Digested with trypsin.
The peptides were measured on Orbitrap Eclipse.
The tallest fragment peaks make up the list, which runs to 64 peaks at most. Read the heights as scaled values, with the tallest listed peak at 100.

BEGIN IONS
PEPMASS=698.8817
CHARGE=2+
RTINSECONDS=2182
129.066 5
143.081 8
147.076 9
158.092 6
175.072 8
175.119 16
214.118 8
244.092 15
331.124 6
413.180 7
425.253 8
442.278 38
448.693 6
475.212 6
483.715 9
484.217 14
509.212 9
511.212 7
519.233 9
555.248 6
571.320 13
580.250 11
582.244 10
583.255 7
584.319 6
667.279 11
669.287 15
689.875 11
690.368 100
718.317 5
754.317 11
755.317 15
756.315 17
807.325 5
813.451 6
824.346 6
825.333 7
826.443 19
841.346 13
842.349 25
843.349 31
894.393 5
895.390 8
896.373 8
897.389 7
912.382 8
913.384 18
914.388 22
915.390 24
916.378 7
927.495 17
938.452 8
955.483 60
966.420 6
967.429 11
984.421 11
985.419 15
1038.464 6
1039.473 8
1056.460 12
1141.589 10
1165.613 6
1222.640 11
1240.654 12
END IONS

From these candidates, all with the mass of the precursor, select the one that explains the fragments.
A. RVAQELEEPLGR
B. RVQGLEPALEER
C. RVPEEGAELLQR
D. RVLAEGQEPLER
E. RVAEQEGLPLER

Chosen: A (RVAQELEEPLGR). Per candidate, the matched b and y ions number 11 for A, 4 for B, 4 for C, 4 for D and 6 for E.

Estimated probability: 99%
Fragment matches: 175.12: y1, 442.28: y4, 571.32: y5, 813.45: y7, 1141.59: y10, 1240.65: y11, 584.32: b5, 826.44: b7, 955.48: b8, 1165.61: b10, 1222.64: b11, 158.09: y1-NH3, 425.25: y4-NH3, 938.45: b8-NH3, 927.50: a8, 689.88: parent-H2O^2, 690.37: parent-NH3^2